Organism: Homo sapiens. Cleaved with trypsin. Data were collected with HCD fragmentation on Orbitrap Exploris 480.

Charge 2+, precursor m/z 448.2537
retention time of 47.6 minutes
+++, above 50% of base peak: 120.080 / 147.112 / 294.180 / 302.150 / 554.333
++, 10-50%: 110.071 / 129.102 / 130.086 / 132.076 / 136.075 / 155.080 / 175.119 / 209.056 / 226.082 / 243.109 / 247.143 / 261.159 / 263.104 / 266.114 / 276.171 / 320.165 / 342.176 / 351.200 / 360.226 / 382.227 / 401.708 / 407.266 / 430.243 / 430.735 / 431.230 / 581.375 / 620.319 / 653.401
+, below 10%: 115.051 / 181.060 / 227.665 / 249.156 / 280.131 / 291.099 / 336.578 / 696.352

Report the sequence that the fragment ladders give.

The precursor ion (m/z 448.2537, charge 2+) has a neutral mass of 894.493 Da.

With water plus a proton (19.018) as the starting point, the y ladder from the C-terminus reads:
y1 147.112: +128.094 = K
y2 294.180: +147.068 = F
y3 407.266: +113.086 = L/I
y4 554.333: +147.067 = F
y5 653.401: +99.068 = V
Last y -> MH+ (whole peptide): 242.10 = possibly N + Q

b ions read from the N-terminal end; the starting point is a proton (1.007):
b2 243.109: +242.102 = possibly N + Q
b3 342.176: +99.067 = V

The steps fix [242.102 Da]VFLFK, where a mass stands for residues that they leave open. Mass does not tell L from I, so L stands for either.

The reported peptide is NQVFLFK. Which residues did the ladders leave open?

NQ weighs 242.102, for the gap of 242.102.
Total: 894.496 Da calculated, 894.493 Da from the precursor.

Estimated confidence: secure
Peak identities:
120.08: imm(F)
129.10: y1-H2O
130.09: y1-NH3
147.11: y1
226.08: b2-NH3
243.11: b2
247.14: int. VF
261.16: int. FL
276.17: y2-H2O
294.18: y2
342.18: b3
360.23: int. VFL
407.27: y3
554.33: y4
653.40: y5